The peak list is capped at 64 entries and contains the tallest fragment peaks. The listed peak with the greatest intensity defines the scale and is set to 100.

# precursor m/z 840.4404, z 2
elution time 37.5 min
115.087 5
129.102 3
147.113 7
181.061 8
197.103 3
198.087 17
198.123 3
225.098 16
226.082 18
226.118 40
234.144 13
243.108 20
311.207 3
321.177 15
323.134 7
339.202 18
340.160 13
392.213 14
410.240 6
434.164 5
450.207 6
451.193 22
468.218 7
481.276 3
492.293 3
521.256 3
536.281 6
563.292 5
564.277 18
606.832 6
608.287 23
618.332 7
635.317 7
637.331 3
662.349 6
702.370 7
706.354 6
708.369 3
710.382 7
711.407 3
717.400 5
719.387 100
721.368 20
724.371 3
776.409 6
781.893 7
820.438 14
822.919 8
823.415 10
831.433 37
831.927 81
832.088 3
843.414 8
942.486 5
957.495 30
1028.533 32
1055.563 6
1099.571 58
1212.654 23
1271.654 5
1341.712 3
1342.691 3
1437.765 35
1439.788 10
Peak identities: 719.39 y14++ | 831.93 parent-NH3++ | 1099.57 y11 | 226.12 PQ internal | 831.43 parent-H2O++ | 1437.77 y14 | 1028.53 y10 | 957.50 y9 | 1212.65 y12 | 608.29 y6 | 451.19 b4-NH3 | 243.11 b2 | 721.37 y7 | 339.20 PQI internal | 226.08 b2-NH3 | 564.28 b5-NH3 | 225.10 b2-H2O | 321.18 y3 | 820.44 y8 | 392.21 y4 | 340.16 b3 | 234.14 y2 | 843.41 b8-NH3 | 635.32 b6-NH3 | 468.22 b4 | 323.13 b3-NH3 | 618.33 PQIAAH internal | 710.38 y14-H2O++ | 147.11 y1 | 606.83 y12++ | 410.24 PQIA internal | 776.41 y15++ | 1055.56 b10-NH3 | 450.21 b4-H2O | 662.35 y13-NH3++ | 706.35 b7-NH3 | 563.29 b5-H2O | 521.26 y5 | 481.28 PQIAA internal | 198.12 PQ-CO internal | 129.10 y1-H2O
Shortlist:
- QNPQIAAHVISEASSK	near certain, 99%
Matched intensity: 86% | Bonds covered: 15 of 15 | From protein: CD40 ligand (CD40LG, P29965) | Organism: Homo sapiens | Precursor neutral mass: 1678.866 Da | Residues whose order the peaks leave open: none

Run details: Species: Homo sapiens. The fragments were produced by HCD.